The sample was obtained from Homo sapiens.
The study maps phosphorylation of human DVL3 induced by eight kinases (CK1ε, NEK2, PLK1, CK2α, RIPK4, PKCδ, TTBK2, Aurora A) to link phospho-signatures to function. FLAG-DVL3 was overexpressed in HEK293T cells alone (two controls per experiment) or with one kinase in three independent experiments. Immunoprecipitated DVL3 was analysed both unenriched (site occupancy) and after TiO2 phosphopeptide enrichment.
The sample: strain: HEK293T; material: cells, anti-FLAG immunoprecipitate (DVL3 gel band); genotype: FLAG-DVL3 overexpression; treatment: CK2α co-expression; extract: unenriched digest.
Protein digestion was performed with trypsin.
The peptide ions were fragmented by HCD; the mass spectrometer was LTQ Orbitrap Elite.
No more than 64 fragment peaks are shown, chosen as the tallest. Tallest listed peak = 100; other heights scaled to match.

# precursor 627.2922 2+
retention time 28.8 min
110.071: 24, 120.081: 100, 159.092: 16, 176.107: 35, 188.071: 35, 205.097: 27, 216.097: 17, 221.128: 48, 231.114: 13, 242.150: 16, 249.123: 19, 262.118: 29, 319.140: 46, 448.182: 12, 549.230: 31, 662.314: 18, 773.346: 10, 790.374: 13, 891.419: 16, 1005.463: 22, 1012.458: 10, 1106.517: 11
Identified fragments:
319.140: y2 +HY
448.182: y3 +E
549.230: y4 +T
662.314: y5 +I
790.374: y6 +Q
891.419: y7 +T
1005.463: y8 +N
1106.517: y9 +T
249.123: b2 +FT
773.346: y6-NH3
231.114: b2-H2O
221.128: a2
216.097: TN internal
242.150: QI internal
110.071: Imm-H
120.081: Imm-F
Ranking: {"FTNTQITEHY": "firm"}
Modifications: none
Formula: C56H80N14O19
Theoretical neutral mass: 1252.5724 Da
Precursor error: -2.0 ppm
Intensity explained: 73%
Cleavages seen: 8 of 9
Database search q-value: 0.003
Cleavage: one end was not made by the enzyme
Residues the ladder does not order: H9-Y10